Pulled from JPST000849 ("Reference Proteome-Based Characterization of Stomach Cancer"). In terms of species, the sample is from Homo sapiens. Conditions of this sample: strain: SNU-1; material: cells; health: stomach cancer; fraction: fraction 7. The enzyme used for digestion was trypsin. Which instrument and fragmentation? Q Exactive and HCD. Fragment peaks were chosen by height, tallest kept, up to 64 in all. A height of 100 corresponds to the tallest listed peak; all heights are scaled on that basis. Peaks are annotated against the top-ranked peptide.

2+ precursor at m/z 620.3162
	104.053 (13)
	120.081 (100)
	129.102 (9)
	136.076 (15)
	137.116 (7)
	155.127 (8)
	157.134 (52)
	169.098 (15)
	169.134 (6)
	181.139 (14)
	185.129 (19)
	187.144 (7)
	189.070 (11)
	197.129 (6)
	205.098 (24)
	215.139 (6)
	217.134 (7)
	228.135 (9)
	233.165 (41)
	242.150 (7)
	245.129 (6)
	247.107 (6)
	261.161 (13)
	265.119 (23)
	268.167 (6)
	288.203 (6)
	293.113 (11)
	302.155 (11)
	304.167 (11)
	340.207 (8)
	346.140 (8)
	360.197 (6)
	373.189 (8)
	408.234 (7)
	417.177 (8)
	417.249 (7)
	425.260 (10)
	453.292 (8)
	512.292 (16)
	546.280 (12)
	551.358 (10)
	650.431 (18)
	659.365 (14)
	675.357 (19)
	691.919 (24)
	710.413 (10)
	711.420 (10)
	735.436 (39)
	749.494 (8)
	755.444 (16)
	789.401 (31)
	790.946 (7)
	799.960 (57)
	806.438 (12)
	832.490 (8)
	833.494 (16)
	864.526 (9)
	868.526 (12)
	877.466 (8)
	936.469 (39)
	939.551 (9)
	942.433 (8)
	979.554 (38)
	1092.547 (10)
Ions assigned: 120.081 = imm(F), 136.076 = imm(Y), 181.139 = y1, 205.098 = b2, 304.167 = b3, 408.234 = y3-NH3, 425.260 = y3, 512.292 = y4, 675.357 = y5, 789.401 = y6, 936.469 = y7, 1092.547 = y9
Possible peptides:
1. FGVFNYSPFR[+6.0201] [99%]
Mods: a heavy SILAC label on R10; Molecular formula: C55[13C]6H80N14O14; Monoisotopic mass: 1238.6180 Da; Bonds covered: 8 of 9; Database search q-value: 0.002; Protein's organism: Homo sapiens; Order taken from the database: P8-F9